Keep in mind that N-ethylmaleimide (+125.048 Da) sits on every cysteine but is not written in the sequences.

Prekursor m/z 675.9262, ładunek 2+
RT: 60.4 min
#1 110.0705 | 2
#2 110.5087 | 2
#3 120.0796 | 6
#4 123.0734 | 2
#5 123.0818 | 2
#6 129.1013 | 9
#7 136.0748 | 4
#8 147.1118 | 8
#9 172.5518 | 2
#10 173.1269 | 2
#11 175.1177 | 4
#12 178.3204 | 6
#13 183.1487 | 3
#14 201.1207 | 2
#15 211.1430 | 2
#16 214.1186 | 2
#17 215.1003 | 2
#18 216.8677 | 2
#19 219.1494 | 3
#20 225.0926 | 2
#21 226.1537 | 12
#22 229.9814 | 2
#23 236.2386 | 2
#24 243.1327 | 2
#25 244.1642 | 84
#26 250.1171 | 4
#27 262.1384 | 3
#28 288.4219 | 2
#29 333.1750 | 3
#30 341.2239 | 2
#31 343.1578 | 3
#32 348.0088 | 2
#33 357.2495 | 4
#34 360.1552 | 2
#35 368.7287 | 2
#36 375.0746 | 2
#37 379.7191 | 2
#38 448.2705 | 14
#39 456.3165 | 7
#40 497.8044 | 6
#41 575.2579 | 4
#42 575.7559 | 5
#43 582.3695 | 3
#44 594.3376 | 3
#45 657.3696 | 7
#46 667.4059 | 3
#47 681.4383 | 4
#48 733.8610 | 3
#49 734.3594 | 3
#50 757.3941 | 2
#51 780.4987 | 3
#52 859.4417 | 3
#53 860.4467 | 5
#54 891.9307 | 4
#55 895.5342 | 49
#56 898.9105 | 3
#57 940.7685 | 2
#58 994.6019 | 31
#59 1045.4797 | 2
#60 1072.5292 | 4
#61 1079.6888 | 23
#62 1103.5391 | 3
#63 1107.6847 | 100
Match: LRGGVVVVDVIPK
Confidence: 0.99
Elemental formula: C62H111N17O16
Precursor error: -1.2 ppm
Intensity explained: 75%
Backbone bonds with an ion: 7 of 12
Observed mass: 1349.838 Da
Residues the ladder does not order: L1-V6
Marked peaks: 129.1013 [y1-H2O]; 147.1118 [y1]; 183.1487 [int IP-CO]; 211.1430 [int IP]; 214.1186 [int GGV]; 215.1003 [int VD]; 226.1537 [y2-H2O]; 244.1642 [y2]; 341.2239 [b7²⁺]; 357.2495 [y3]; 448.2705 [b9²⁺]; 456.3165 [y4]; 497.8044 [b10²⁺]; 582.3695 [b6]; 667.4059 [prec-NH3²⁺]; 681.4383 [b7]; 780.4987 [b8]; 895.5342 [b9]; 994.6019 [b10]; 1079.6888 [a11]; 1107.6847 [b11]

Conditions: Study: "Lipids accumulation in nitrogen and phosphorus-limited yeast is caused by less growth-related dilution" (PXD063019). Species listed for the study: Yarrowia lipolytica and Rhodotorula toruloides. Recorded for this sample: strain: IFO0880; material: cells; method: label-free data-dependent acquisition, Orbitrap Fusion Lumos. Digestion was done with trypsin. Fragment ions were generated by HCD.